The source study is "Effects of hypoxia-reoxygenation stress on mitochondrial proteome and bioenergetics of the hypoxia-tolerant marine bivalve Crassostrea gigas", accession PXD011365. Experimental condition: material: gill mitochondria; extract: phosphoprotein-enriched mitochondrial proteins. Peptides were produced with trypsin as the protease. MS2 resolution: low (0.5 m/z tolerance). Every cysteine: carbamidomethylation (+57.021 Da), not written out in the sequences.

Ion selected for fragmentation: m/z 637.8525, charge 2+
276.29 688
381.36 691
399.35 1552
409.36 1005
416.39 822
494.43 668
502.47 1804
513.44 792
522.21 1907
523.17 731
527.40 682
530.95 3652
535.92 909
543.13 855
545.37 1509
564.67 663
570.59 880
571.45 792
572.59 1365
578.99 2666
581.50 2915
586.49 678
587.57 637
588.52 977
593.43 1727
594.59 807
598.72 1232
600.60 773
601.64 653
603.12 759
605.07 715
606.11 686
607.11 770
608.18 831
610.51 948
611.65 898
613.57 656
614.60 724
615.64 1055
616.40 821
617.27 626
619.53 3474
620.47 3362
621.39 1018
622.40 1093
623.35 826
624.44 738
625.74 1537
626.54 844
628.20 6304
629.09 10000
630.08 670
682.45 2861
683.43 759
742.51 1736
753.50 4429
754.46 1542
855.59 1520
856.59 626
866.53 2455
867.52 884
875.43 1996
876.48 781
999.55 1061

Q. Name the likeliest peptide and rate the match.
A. ITGHLAHELQR
Match confidence: 99%

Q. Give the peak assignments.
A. 629.09: precursor-H2O²⁺ | 753.50: y6 | 530.95: y9²⁺ | 581.50: y10²⁺ | 682.45: y5 | 866.53: y7 | 502.47: y8²⁺ | 593.43: b6 | 399.35: y3-NH3 | 754.46: y6+i | 545.37: y4 | 409.36: b4 | 867.52: y7+i | 416.39: y3 | 594.59: b6+i | 683.43: y5+i | 381.36: a4 | 527.40: y4-H2O | 494.43: a5

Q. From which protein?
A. 3-ketoacyl-CoA thiolase, mitochondrial (CGI_10002160, K1PF60), residues 369 to 379; it is shared, with other genes numbering 6.

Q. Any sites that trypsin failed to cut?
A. None.

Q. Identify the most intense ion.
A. Assignment for m/z 629.09: precursor-H2O²⁺, i.e. the whole peptide after loss of water.